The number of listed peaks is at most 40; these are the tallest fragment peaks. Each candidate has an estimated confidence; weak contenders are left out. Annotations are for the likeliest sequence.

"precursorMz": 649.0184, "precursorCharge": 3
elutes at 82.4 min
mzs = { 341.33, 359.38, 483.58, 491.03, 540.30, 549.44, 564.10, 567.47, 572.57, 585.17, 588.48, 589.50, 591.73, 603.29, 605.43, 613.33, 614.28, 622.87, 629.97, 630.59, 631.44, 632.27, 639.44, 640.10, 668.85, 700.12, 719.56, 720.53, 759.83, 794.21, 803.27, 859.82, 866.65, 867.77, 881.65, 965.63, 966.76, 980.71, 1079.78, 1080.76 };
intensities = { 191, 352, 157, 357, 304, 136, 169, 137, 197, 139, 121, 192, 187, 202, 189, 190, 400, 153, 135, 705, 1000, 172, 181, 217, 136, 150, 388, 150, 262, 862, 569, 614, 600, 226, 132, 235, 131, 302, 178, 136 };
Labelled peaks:
794.21	b14++
859.82	y15++
866.65	y7+
803.27	y14++
614.28	b11++
719.56	y6+
491.03	b9++
359.38	y3+
540.30	b10++
980.71	b9+
759.83	y13++
965.63	y8+
867.77	y7+ iso1
572.57	y5+
341.33	b3+
1079.78	b10+
483.58	y8++
720.53	y6+ iso1
1080.76	b10+ iso1
881.65	b8+
966.76	y8+ iso1
What it could be:
1. NLISPE[+57.0215]LGVVFFNVPDK | 65%

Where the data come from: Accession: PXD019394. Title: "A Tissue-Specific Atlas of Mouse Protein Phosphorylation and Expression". Sample: Mus musculus. Experimental condition: run type: fraction series; material: brain; extract: whole proteome, in-gel tryptic digest; fraction: 1. The proteins had been digested by trypsin. Precursors were fragmented using CID; instrument: LTQ Orbitrap. Fragment m/z values are accurate only to about 0.5.